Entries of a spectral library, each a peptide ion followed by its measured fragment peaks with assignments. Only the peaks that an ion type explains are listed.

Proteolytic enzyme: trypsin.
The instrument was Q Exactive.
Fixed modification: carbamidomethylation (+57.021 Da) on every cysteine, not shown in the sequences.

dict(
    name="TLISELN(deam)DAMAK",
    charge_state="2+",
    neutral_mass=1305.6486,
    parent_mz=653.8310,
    mzs=[102.055, 129.102, 130.086, 147.113, 187.144, 197.129, 200.139, 201.124, 215.139, 217.082, 218.150, 302.098, 312.156, 330.167, 349.191, 415.182, 420.228, 433.140, 535.254, 650.282, 763.365, 892.409, 979.441, 1092.522],
    intensities=[5, 23, 7, 11, 100, 6, 5, 8, 62, 6, 10, 7, 6, 6, 9, 2, 18, 4, 24, 40, 27, 10, 59, 25],
    annotation=["E immonium", "y1-18", "y1-17", "y1", "a2", "b2-18", "y2-18", "y2-17", "b2", "internal SE", "y2", "internal N(deam)DA", "internal ISE-18", "internal ISE", "y3", "internal LN(deam)DA", "y4", "internal N(deam)DAM", "y5", "y6", "y7", "y8", "y9", "y10"]
)
Conf.: 99%

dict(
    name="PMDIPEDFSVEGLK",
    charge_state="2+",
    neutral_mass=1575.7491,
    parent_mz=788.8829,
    mzs=[120.081, 129.102, 130.086, 147.113, 201.106, 227.103, 229.101, 247.075, 317.219, 326.171, 342.130, 344.128, 428.249, 429.217, 446.262, 457.212, 489.198, 545.330, 576.233, 632.363, 675.298, 779.431, 894.456, 1023.501, 1102.536, 1120.549, 1233.628, 1348.654, 1479.705],
    intensities=[5, 3, 2, 4, 19, 3, 13, 3, 6, 2, 12, 100, 3, 19, 10, 5, 6, 5, 4, 7, 3, 12, 11, 6, 4, 90, 5, 5, 2],
    annotation=["F immonium", "y1-18", "y1-17", "y1", "a2", "internal PE", "b2", "internal MD", "y3", "internal DIP", "internal PED", "b3", "y4-18", "a4", "y4", "b4", "internal PEDF", "y5", "internal PEDFS", "y6", "internal PEDFSV", "y7", "y8", "y9", "y10-18", "y10", "y11", "y12", "y13"]
)
Conf.: 99%

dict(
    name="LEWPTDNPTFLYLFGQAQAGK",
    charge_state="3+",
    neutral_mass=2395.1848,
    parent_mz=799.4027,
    mzs=[204.134, 215.139, 243.134, 257.124, 275.172, 333.156, 386.204, 403.230, 404.192, 428.177, 474.265, 602.324, 659.349, 724.331, 806.416, 856.381, 919.499, 1082.560, 1184.527],
    intensities=[11, 20, 29, 17, 29, 7, 5, 10, 9, 20, 26, 8, 100, 5, 94, 9, 39, 27, 6],
    annotation=["y2", "a2", "b2", "internal GQA", "y3", "internal FGQ", "y4-17", "y4", "internal FGQA", "internal PTDN", "y5", "y6", "y7", "b6-18", "y8", "b7", "y9", "y10", "b10-17"]
)
Conf.: 99%

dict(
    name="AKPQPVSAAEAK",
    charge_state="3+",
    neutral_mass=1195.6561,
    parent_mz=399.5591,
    mzs=[84.045, 84.081, 102.055, 115.087, 129.102, 131.082, 143.082, 147.113, 159.076, 200.140, 201.087, 204.616, 212.103, 213.129, 218.150, 226.119, 230.114, 272.125, 280.165, 284.162, 297.192, 323.172, 329.182, 347.192, 359.156, 408.224, 418.230, 422.241, 425.251, 489.268, 505.277, 522.305, 558.288, 576.298, 675.368, 772.421],
    intensities=[8, 33, 4, 20, 89, 7, 4, 15, 13, 15, 11, 4, 5, 3, 37, 38, 14, 11, 8, 6, 15, 4, 16, 8, 13, 32, 30, 4, 33, 15, 4, 18, 4, 100, 6, 15],
    annotation=["E-18 immonium", "K-17 immonium", "E immonium", "internal AA-28", "y1-18", "internal SA-28", "internal AA", "y1", "internal SA", "b2", "internal AE", "b4-17^2+", "internal SAA-18", "b4^2+", "y2", "internal PQ", "internal SAA", "internal AAE", "b3-17", "internal PVS", "b3", "internal PQP", "y3-18", "y3", "internal SAAE", "b4-17", "y4", "internal PQPV", "b4", "y5", "b5-17", "b5", "y6-18", "y6", "y7", "y8"]
)
Conf.: 99%

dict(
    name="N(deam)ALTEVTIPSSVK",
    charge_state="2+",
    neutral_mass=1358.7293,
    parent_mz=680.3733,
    mzs=[129.102, 130.086, 147.113, 157.097, 159.076, 185.092, 187.071, 187.144, 197.129, 201.123, 203.103, 213.087, 215.139, 231.098, 246.181, 254.113, 272.124, 272.160, 300.155, 312.155, 326.170, 330.166, 333.213, 344.181, 371.192, 373.208, 383.192, 401.203, 420.245, 431.215, 499.287, 512.235, 517.298, 530.245, 611.302, 630.382, 712.350, 713.418, 731.430, 830.497, 941.528, 959.542, 1042.577, 1060.588, 1155.660],
    intensities=[5, 3, 5, 2, 12, 3, 14, 5, 5, 2, 3, 2, 7, 9, 2, 4, 3, 2, 6, 4, 4, 5, 5, 2, 6, 2, 7, 6, 3, 2, 7, 9, 100, 3, 2, 14, 2, 2, 36, 33, 4, 25, 3, 25, 2],
    annotation=["y1-18", "y1-17", "y1", "internal PS-28", "a2", "internal PS", "b2", "internal LT-28", "internal LT-18", "internal VT", "internal TE-28", "internal TE-18", "internal LT", "internal TE", "y2", "internal PSS-18", "internal PSS", "a3", "b3", "internal TEV-18", "internal LTE-18", "internal TEV", "y3", "internal LTE", "internal PSSV", "a4", "b4-18", "b4", "y4", "internal TEVT", "y5-18", "b5-18", "y5", "b5", "b6-18", "y6", "b7-18", "y7-18", "y7", "y8", "y9-18", "y9", "y10-18", "y10", "y11-18"]
)
Conf.: 99%